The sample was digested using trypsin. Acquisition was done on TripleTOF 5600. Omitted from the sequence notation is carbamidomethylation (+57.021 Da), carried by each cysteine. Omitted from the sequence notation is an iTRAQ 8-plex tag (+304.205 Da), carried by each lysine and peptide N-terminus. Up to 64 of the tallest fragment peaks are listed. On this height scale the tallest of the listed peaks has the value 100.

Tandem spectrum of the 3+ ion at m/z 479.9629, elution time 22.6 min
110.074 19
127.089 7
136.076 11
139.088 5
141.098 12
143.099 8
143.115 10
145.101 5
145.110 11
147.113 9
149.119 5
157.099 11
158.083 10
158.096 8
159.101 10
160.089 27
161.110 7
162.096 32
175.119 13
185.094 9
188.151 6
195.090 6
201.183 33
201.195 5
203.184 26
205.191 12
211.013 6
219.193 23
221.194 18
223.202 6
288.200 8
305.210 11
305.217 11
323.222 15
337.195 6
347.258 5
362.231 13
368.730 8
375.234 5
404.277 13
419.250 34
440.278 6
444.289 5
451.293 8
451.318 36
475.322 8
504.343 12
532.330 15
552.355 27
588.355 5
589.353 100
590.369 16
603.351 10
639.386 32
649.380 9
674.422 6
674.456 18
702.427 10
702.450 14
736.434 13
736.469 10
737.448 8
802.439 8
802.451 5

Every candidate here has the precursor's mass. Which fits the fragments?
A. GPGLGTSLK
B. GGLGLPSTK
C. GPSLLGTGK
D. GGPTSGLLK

B
b and y ions matched in the spectrum: 2 for A, 8 for B, 2 for C and 3 for D.

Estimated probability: 99%
Explained peaks: intact tag = 305.210 | b1 = 362.231 | y4^2 = 368.730 | b2 = 419.250 | y1 = 451.318 | a3 = 504.343 | b3 = 532.330 | y2 = 552.355 | b4 = 589.353 | y3 = 639.386 | b5 = 702.450 | y4 = 736.434